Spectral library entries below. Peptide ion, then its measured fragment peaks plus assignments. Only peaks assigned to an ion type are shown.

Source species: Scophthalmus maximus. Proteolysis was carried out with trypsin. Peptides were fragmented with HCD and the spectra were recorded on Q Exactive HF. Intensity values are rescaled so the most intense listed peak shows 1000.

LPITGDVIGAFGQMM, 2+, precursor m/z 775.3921
{120.081, 1000} immonium F
{150.059, 165} y1
{183.149, 74} a2
{186.088, 179} internal-GQ
{187.145, 60} internal-IT-CO
{197.128, 93} internal-IT-H2O
{205.098, 66} internal-FG
{211.144, 124} b2
{215.139, 80} internal-IT
{281.098, 419} y2
{317.127, 53} internal-GQM
{333.155, 245} internal-FGQ
{449.154, 63} y4-NH3
{484.242, 110} internal-PITGD
{583.307, 155} internal-PITGDV
{597.328, 114} b6
{668.399, 86} a7
{696.392, 342} b7
{809.479, 188} b8
{866.496, 115} b9
{937.539, 433} b10
{1084.591, 122} b11
{1269.679, 89} b13
How sure: 99%

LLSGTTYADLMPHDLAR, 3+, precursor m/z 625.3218
{110.071, 60} immonium H
{136.076, 158} immonium Y
{173.129, 38} internal-LS-CO
{175.120, 88} y1
{199.180, 889} a2
{201.124, 45} internal-LS
{227.175, 338} b2
{228.099, 35} internal-SGT-H2O
{237.124, 56} internal-TY-CO
{246.109, 40} internal-SGT
{246.156, 36} y2
{265.117, 46} internal-TY
{306.165, 42} y5++
{314.209, 41} b3
{354.693, 149} y6++
{359.240, 98} y3
{463.221, 30} internal-YADL
{474.273, 60} y4
{534.263, 39} y9++
{569.789, 76} y10++
{611.326, 59} y5
{619.309, 30} parent-H2O+++
{651.319, 91} y11++
{701.841, 101} y12++
{708.378, 1000} y6
{780.874, 44} y14++
{815.388, 49} y15-H2O++
{815.892, 58} y15-H2O++ isotope
{824.392, 196} y15++
{839.419, 302} y7
{880.940, 30} y16++
{952.504, 182} y8
{1067.531, 296} y9
{1138.565, 316} y10
{1301.626, 143} y11
{1402.682, 50} y12
How sure: 99%

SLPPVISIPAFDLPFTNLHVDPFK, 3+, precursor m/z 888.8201
{120.081, 227} immonium F
{147.112, 139} y1
{169.098, 49} internal-PA
{173.128, 207} a2
{197.129, 72} internal-PV
{201.123, 163} b2
{217.134, 98} internal-PF-CO
{245.129, 78} internal-PF
{263.104, 104} internal-FD
{294.181, 233} y2
{298.177, 68} b3
{391.234, 661} y3
{397.245, 62} internal-PVIS
{407.265, 240} internal-LPPV
{431.192, 358} internal-PAFD
{476.287, 58} b5-H2O
{494.298, 117} b5
{506.260, 166} y4
{535.784, 48} y9++
{544.277, 102} internal-PAFDL
{579.387, 60} a6
{589.371, 209} b6-H2O
{605.325, 88} y5
{607.381, 543} b6
{649.337, 83} y11-NH3++
{657.846, 766} y11++
{714.385, 168} y12++
{742.390, 194} y6
{855.471, 79} y7
{929.483, 270} y16++
{969.515, 121} y8
{1070.566, 193} y9
{1217.636, 161} y10
{1232.668, 73} y22++
{1233.163, 125} y22++ isotope
{1297.669, 61} y11-NH3
{1314.685, 1000} y11
{1427.770, 51} y12
{1428.772, 59} y12 isotope
{1857.951, 191} y16
How sure: 99%

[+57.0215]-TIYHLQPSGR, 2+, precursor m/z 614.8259
{110.071, 249} immonium H
{131.081, 164} a1
{136.076, 297} immonium Y
{158.092, 116} y1-NH3
{159.077, 337} b1
{175.119, 136} y1
{244.166, 875} a2
{272.161, 369} b2
{273.134, 73} internal-YH-CO
{301.130, 137} internal-YH
{397.717, 234} y7++
{414.213, 76} internal-IYH
{416.225, 352} y4
{435.226, 106} b3
{479.249, 365} y8++
{527.258, 82} y5-NH3
{535.789, 81} y9++
{544.284, 326} y5
{572.283, 152} b4
{605.815, 90} parent-H2O++
{606.313, 100} parent-NH3++
{657.369, 528} y6
{685.367, 96} b5
{794.427, 576} y7
{813.429, 111} b6
{957.491, 1000} y8
How sure: 85%